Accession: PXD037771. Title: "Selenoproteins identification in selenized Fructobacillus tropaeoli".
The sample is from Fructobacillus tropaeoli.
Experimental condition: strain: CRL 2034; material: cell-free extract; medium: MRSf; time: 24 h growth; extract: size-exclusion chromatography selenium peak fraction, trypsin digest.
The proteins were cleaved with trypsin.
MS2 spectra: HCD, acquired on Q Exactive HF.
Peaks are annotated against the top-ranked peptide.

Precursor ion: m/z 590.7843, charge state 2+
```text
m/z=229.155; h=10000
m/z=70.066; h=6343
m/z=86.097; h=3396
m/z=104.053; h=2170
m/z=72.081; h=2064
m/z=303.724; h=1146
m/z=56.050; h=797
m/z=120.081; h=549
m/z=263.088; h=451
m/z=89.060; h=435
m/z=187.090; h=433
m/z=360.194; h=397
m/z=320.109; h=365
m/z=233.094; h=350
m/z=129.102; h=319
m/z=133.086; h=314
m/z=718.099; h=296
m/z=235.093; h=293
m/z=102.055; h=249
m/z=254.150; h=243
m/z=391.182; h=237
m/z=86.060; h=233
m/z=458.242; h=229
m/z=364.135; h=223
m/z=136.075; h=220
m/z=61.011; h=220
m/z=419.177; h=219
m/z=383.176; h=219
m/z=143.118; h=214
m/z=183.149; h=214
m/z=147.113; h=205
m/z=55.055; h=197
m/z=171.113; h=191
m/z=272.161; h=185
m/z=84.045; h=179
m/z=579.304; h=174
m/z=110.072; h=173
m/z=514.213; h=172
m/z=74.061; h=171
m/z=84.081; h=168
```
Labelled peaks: y2 229.155, y3 360.194, b2 263.088, b3 320.109, b4 419.177, a2 235.093, a4 391.182, internal GI-CO 143.118, internal GI 171.113, internal TM 233.094, internal GIT-H2O 254.150, internal GIT 272.161, internal TMM 364.135, P immonium 70.066, V immonium 72.081, T immonium 74.061, L/I immonium 86.097, M immonium 104.053
Leading candidate: MMGVGITMMPL (prob. 98%)
Modifications: none | Calculated monoisotopic mass: 1179.5524 Da | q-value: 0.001 | From protein: MFS family (AraJ) (FTRO_0070430, A0A3F3HCB3) | Taxon: Fructobacillus tropaeoli | Measured neutral mass: 1179.554 Da | Specificity: one end was not made by the enzyme